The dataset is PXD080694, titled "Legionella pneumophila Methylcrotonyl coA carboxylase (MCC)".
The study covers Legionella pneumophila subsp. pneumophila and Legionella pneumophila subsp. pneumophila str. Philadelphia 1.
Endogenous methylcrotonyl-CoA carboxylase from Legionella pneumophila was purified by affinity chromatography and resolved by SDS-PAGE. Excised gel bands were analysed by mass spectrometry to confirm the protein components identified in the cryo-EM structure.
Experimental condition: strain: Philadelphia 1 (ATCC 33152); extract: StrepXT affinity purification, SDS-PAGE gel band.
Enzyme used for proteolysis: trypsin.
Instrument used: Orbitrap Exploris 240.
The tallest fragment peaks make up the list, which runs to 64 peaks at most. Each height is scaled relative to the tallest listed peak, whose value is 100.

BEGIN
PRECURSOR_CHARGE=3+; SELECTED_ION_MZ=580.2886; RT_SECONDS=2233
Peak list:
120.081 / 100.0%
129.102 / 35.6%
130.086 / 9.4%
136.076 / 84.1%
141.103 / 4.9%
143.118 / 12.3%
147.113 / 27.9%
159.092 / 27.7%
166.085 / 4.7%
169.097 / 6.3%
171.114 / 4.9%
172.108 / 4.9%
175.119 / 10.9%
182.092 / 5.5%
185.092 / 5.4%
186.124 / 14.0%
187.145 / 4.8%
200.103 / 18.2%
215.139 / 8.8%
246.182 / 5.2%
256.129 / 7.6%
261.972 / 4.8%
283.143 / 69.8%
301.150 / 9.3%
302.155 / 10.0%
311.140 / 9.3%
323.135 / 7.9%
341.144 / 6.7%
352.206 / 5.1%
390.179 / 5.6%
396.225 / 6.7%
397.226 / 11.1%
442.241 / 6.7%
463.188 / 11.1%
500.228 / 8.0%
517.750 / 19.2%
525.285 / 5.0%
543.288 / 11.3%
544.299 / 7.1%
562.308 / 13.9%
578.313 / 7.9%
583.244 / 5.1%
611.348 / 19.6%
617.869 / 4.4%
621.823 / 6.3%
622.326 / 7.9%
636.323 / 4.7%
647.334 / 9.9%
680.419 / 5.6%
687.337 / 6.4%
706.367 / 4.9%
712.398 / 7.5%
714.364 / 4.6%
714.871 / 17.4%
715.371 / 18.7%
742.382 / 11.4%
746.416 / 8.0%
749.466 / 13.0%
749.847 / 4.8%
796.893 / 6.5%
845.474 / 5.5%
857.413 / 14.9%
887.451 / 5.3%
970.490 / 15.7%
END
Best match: FYWSK[Carbamidomethyl]LDAQTSAHK
Probability correct: 90%
Chemical formula: C80H115N21O23; Explained intensity: 62%; Cleavages seen: 9 of 13; Observed mass: 1737.844 Da; Stretches of unproven order: F1-Y2, A8-Q9, S11-H13
Assignments: y1 = 147.113, y4 = 442.241, y5 = 543.288, y7 = 742.382, y8 = 857.413, y9 = 970.490, y10 2+ = 578.313, y11 2+ = 621.823, y12 2+ = 714.871, b2 = 311.140, b13 2+ = 796.893, y1-H2O = 129.102, y1-NH3 = 130.086, y5-H2O = 525.285, a2 = 283.143, int. AQ-CO = 172.108, int. AQ = 200.103, int. AQT = 301.150, immonium F = 120.081, immonium Y = 136.076, immonium W = 159.092, y11 2+ isotope = 622.326, y12 2+ isotope = 715.371